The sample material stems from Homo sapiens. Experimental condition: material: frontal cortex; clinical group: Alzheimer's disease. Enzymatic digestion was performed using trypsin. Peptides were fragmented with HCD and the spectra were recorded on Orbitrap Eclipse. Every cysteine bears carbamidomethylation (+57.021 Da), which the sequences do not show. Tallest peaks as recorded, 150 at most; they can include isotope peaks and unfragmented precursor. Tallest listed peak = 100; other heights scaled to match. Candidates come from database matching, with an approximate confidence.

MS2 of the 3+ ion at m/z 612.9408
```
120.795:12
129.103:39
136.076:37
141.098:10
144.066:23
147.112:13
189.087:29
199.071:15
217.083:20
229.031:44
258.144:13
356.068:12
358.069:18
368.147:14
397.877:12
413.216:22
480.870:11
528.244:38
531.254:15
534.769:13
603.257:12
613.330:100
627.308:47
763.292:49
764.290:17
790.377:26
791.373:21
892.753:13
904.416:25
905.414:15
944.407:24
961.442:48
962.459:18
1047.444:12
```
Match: DTEKECIGNYVDHEK - 0.99
Mods: only the fixed ones
Precursor error: +0.5 ppm
Bonds covered: 10 of 14
Protein: Voltage-dependent R-type calcium channel subunit alpha-1E (CACNA1E, Q15878)
Protein's organism: Homo sapiens
Annotated peaks: y1-H2O = 129.103; immonium Y = 136.076; y1 = 147.112; a2 = 189.087; b2-H2O = 199.071; b2 = 217.083; y2-H2O = 258.144; y3 = 413.216; y4 = 528.244; b5 = 603.257; y5 = 627.308; b6 = 763.292; b6 isotope = 764.290; y6 = 790.377; y7 = 904.416; y7 isotope = 905.414; y8-NH3 = 944.407; y8 = 961.442; b9 = 1047.444